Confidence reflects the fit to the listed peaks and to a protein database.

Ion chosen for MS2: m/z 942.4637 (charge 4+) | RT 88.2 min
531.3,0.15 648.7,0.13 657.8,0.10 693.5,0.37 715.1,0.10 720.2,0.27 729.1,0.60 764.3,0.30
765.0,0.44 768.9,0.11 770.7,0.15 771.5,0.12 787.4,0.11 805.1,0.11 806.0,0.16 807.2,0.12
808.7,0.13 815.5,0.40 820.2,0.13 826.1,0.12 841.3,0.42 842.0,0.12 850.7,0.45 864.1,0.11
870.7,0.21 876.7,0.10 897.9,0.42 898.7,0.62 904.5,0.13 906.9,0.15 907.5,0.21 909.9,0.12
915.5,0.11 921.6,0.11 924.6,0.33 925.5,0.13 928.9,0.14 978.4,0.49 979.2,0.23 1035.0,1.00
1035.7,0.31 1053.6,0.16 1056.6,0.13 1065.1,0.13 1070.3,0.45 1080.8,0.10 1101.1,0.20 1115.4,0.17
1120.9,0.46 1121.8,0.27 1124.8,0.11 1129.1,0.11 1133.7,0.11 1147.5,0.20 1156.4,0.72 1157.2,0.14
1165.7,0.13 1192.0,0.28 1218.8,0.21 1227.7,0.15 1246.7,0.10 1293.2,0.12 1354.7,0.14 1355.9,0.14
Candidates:
* ERGEPPEEVC(cam)MAAATALC(cam)GVVTLSEGAHSAAVLLDR [0.90]
PTMs: carbamidomethylation on C10 and carbamidomethylation on C18
Formula: C157H260N46O55S3
Calculated monoisotopic mass: 3765.8124 Da
Share of listed intensity explained: 43%
Bond coverage: 10 of 35
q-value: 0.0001
Protein: Uncharacterized protein (Tb04.5E12.590, Q580C5)
Residues: 180-215
Species: Trypanosoma brucei
Peak annotations: y18++ = 897.9, y19++ = 978.4, y21++ = 1070.3, y22++ = 1120.9, y23++ = 1156.4, y24++ = 1192.0, b8+ = 924.6, b11++ = 657.8, b12++ = 693.5, b13++ = 729.1, b14++ = 764.3, b16++ = 850.7, b17++ = 906.9, b20++ = 1065.1, y20++ or y30+++ = 1035.0, b8+ M+1 = 925.5

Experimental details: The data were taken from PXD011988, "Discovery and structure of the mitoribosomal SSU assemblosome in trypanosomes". Taxon: Trypanosoma brucei brucei TREU927. Conditions of this sample: strain: TREU927; material: affinity-purified mitoribosomal small subunit assembly intermediate. Peptides were generated by digestion with trypsin. The peptides were measured on LTQ Orbitrap Elite. Expect fragment mass errors of up to 0.5 m/z.